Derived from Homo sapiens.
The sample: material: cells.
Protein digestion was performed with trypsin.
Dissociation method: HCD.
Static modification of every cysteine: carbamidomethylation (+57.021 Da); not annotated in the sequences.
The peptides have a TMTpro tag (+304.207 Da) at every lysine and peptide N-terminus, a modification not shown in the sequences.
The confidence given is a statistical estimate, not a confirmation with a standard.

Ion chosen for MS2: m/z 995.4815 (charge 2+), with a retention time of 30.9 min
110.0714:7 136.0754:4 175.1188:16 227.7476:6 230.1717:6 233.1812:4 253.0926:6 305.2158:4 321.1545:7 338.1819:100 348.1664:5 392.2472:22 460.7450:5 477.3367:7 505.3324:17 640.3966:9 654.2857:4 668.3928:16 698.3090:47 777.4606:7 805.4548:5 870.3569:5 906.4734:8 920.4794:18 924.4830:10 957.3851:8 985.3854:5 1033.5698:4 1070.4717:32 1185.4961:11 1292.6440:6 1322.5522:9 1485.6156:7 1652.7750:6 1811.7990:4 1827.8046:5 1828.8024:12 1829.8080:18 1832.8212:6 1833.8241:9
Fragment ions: {"175.1188": "y1", "338.1819": "y2", "698.3090": "y6", "870.3569": "y8", "957.3851": "y9", "1070.4717": "y10", "1185.4961": "y11", "1322.5522": "y12", "1485.6156": "y13", "392.2472": "b1", "505.3324": "b2", "668.3928": "b3", "805.4548": "b4", "920.4794": "b5", "1033.5698": "b6", "1292.6440": "b9", "1652.7750": "b13", "321.1545": "y2-NH3", "477.3367": "a2", "640.3966": "a3", "777.4606": "a4", "253.0926": "internal-HD", "110.0714": "imm(H)", "136.0754": "imm(Y)", "305.2158": "tag ion"}
Rank 1: SLYHDISGDTSGDYR [99%]
Modifications: only the fixed ones
Formula: C79[13C]7H129N21[15N]2O31
Precursor mass error: +4.2 ppm
Explained intensity: 78%
Backbone bonds with an ion: 10 of 14
Species: Homo sapiens
Neutral mass: 1988.948 Da